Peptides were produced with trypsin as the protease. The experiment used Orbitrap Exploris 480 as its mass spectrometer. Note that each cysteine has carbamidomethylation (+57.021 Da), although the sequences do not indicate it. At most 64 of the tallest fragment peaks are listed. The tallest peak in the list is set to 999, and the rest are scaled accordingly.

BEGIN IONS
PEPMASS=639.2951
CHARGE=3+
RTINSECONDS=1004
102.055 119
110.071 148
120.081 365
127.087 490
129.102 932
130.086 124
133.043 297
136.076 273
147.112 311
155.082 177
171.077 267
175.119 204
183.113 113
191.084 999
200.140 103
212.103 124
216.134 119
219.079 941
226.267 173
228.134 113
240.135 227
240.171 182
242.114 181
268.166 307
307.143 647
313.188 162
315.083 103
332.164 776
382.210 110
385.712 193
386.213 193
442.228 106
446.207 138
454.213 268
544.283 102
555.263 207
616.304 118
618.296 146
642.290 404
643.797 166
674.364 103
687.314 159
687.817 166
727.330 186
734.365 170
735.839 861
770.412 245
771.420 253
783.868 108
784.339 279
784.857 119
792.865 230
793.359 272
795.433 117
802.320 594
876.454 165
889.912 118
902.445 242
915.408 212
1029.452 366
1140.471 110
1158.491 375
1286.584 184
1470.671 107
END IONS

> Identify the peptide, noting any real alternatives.
M(+15.99)AINPSKENLCSTFCK
Probability correct: 99%

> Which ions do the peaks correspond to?
a2+	191.08
b2+	219.08
y1-H2O+	129.10
y12++	735.84
b3+	332.16
y2+	307.14
y6+	802.32
y5+	642.29
y9+	1158.49
y8+	1029.45
F immonium	120.08
y1+	147.11
b3-CH4SO+	268.17
C(cam) immonium	133.04
y13-NH3++	784.34
y3+	454.21
y13++	792.87
y7+	915.41
y4+	555.26
y12-NH3++	727.33
y10+	1286.58
b2-CH4SO+	155.08
y10++	643.80
y11++ M+1	687.82
int. PSK	313.19
y11++	687.31
b4+	446.21
int. NP	212.10
y1-NH3+	130.09
E immonium	102.06
int. SK	216.13
int. IN	228.13
b4-CH4SO+	382.21
y9-H2O+	1140.47
y12+	1470.67
int. PSKE	442.23
int. IN-CO	200.14

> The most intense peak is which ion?
m/z 191.084 represents a2+, namely the first 2 residues (MA), charge 1+, minus CO.